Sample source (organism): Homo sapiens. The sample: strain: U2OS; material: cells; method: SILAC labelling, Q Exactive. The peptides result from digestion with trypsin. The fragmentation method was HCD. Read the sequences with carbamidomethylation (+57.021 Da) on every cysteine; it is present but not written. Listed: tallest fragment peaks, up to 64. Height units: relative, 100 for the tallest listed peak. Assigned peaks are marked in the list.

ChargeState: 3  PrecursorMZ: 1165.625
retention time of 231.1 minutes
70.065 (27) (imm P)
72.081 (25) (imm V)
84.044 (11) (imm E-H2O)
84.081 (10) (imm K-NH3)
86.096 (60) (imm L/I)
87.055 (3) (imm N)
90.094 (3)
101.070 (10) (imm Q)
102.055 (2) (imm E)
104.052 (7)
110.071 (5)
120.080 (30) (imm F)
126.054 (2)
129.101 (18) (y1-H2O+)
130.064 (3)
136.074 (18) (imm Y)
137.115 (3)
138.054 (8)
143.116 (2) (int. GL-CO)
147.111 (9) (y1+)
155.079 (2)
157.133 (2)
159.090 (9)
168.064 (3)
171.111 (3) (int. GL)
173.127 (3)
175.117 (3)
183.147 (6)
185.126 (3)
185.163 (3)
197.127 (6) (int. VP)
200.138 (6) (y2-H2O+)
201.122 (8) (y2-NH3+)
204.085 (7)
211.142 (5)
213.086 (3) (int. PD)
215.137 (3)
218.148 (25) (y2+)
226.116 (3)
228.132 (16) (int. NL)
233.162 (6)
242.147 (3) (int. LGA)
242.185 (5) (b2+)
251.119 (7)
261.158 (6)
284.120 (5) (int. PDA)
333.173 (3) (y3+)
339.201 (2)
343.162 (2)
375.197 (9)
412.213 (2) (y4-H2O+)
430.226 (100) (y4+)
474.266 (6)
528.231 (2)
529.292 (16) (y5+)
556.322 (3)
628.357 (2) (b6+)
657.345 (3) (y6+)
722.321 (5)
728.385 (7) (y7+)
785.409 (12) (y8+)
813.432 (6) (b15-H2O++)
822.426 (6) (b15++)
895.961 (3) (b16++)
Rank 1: LKASLDRPFTNLESAFYSIVGLSSLGAQVPDAK
Conf.: fairly confident
Close rivals: nothing close
Molecular formula: C158H252N40O49 | Theoretical neutral mass: 3493.8457 Da | Intensity explained: 78% | Backbone bonds with an ion: 12 of 32 | Protein match: Dolichyl-diphosphooligosaccharide--protein glycosyltransferase subunit 2 (RPN2, P04844) | Location: 37-69 | Organism: Homo sapiens | Order not shown by the fragments: L1-K2, A3-D6, R7-A15, Y17-L25